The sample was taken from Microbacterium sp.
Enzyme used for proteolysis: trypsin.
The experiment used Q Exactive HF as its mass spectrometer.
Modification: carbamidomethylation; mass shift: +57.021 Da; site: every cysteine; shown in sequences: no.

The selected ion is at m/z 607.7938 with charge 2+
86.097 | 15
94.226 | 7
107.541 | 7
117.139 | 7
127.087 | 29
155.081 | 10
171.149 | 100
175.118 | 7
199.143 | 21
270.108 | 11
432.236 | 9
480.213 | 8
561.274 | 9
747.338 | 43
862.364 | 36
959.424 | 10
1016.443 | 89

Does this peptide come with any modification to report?
No, there is none to report.

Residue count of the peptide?
11 residues in total.

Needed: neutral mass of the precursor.
(m/z − 1.00728) × 2 = 1213.573 Da.

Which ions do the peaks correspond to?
{"175.118": "y1 +R", "432.236": "y3 +AW", "561.274": "y4 +E", "747.338": "y6 +GE", "862.364": "y7 +D", "959.424": "y8 +P", "480.213": "y8 2+", "1016.443": "y9 +G", "199.143": "b2 +VV", "171.149": "a2", "127.087": "int(GP-CO)", "155.081": "int(GP)", "270.108": "int(GPD)"}

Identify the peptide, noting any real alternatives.
VVGPDGEEAWR [99%]

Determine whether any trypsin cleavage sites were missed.
None present.